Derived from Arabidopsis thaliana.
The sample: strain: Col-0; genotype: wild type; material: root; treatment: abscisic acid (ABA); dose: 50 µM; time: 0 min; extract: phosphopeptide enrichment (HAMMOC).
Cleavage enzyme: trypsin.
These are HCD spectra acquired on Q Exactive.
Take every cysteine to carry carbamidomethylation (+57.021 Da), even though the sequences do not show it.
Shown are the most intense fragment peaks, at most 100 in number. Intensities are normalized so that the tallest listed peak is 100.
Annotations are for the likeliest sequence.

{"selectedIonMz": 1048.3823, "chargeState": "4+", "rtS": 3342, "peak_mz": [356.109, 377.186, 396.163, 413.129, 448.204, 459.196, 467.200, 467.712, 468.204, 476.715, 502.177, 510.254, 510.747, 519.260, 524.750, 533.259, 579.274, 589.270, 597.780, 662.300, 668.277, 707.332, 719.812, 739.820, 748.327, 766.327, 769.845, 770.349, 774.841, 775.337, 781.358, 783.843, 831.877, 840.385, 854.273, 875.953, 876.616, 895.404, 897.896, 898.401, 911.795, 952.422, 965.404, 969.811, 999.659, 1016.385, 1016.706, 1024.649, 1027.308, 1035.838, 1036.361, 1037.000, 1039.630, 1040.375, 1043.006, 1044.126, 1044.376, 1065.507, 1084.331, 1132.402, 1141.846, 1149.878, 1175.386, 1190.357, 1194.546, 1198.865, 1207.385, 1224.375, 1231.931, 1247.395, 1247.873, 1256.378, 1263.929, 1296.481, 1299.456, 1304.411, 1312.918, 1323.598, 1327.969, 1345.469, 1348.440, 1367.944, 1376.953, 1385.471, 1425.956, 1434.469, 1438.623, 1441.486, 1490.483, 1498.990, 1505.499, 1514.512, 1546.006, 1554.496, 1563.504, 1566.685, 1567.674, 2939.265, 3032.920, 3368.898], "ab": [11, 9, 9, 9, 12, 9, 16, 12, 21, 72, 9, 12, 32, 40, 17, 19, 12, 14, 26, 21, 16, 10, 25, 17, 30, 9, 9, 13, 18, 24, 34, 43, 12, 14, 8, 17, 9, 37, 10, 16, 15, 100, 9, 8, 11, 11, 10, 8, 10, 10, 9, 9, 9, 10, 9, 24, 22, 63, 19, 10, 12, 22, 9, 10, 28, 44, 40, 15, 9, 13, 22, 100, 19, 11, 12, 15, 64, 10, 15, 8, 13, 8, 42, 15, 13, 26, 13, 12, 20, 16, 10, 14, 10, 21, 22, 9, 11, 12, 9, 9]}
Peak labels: 965.404 -> y7 | 1132.402 -> y8 | 854.273 -> y13(2+) | 911.795 -> y14(2+) | 1084.331 -> y17(2+) | 1141.846 -> y18(2+) | 1198.865 -> y19(2+) | 1256.378 -> y20(2+) | 1312.918 -> y21(2+) | 1348.440 -> y22(2+) | 1376.953 -> y23(2+) | 1434.469 -> y24(2+) | 1498.990 -> y25(2+) | 999.659 -> y25(3+) | 1563.504 -> y26(2+) | 396.163 -> b5 | 467.200 -> b6 | 668.277 -> b9 | 781.358 -> b10 | 895.404 -> b11 | 448.204 -> b11(2+) | 952.422 -> b12 | 476.715 -> b12(2+) | 1065.507 -> b13 | 533.259 -> b13(2+) | 1194.546 -> b14 | 597.780 -> b14(2+) | 1323.598 -> b15 | 662.300 -> b15(2+) | 1438.623 -> b16 | 719.812 -> b16(2+) | 748.327 -> b17(2+) | 1566.685 -> b18 | 783.843 -> b18(2+) | 840.385 -> b19(2+) | 897.896 -> b20(2+) | 1149.878 -> y19-H3PO4(2+) | 1190.357 -> y19-NH3(2+) | 1207.385 -> y20-H3PO4(2+) | 1224.375 -> y20-CH4SO(2+) | 1247.873 -> y20-NH3(2+) | 1263.929 -> y21-H3PO4(2+) | 1304.411 -> y21-NH3(2+) | 1299.456 -> y22-H3PO4(2+) | 1327.969 -> y23-H3PO4(2+) | 1367.944 -> y23-H2O(2+) | 1385.471 -> y24-H3PO4(2+) | 1425.956 -> y24-NH3(2+) | 1490.483 -> y25-NH3(2+) | 1514.512 -> y26-H3PO4(2+) | 1554.496 -> y26-H2O(2+) | 467.712 -> b12-H2O(2+) | 468.204 -> b12-NH3(2+) | 524.750 -> b13-NH3(2+) | 589.270 -> b14-NH3(2+) | 739.820 -> b17-NH3(2+) | 774.841 -> b18-H2O(2+) | 775.337 -> b18-NH3(2+) | 831.877 -> b19-NH3(2+) | 1044.126 -> prec-NH3(4+) | 898.401 -> b20(2+) iso1 | 1044.376 -> prec-NH3(4+) iso1
Proposed peptide: SGGGHAGSGLNGIEEDGALDNDDDDDDDDDDS[+79.9663]EM[+15.9949]ENRDR
ID confidence: secure
Elemental formula: C154H233N50O84PS | Mass error: +1.1 ppm | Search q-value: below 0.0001 | From protein: BZIP protein, putative; 48652-45869 (At1g52320, Q9C824) | Organism: Arabidopsis thaliana | Order not fixed by the main ion series: S1-H5, G7-G9, E33-R39